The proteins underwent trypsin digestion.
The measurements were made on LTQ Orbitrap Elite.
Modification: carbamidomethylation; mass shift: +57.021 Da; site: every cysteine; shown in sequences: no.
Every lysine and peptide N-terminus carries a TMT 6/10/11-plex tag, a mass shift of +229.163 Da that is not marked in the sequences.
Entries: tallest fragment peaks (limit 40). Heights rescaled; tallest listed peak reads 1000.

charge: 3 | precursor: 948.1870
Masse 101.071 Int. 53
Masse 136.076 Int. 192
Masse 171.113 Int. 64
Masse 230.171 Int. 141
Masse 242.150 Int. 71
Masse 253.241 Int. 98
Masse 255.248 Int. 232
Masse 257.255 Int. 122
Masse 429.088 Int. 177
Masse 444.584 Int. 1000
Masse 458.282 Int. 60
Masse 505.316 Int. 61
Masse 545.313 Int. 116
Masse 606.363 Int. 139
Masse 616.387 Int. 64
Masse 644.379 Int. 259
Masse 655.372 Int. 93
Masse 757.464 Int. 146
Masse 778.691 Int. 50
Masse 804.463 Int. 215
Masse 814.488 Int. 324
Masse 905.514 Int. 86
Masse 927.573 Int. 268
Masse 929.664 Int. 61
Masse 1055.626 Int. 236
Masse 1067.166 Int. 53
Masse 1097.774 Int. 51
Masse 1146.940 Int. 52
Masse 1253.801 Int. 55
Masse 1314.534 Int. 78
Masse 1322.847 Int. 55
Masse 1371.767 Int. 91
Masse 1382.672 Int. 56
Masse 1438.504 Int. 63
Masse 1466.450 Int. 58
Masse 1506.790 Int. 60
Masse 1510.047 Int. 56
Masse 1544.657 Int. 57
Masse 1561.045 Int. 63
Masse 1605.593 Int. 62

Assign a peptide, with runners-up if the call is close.
DISVLGLQISDYYIQTPTTEK
Certainty: 99%

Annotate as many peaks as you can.
101.07 imm Q, 136.08 imm Y, 171.11 int(LG), 230.17 cleaved tag, 242.15 int(LQ), 458.28 b2, 505.32 y2, 545.31 b3, 606.36 y3, 616.39 a4, 644.38 b4, 655.37 y9^2, 757.46 b5, 804.46 y5, 814.49 b6, 905.51 y6, 927.57 b7, 1055.63 b8

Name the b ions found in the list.
b2, b3, b4, b5, b6, b7 and b8.

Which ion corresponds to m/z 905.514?
It is y6 at m/z 905.514: the last 6 residues (TPTTEK), charge 1+.

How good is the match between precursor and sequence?
Expected m/z 948.1879; deviation -0.9 ppm.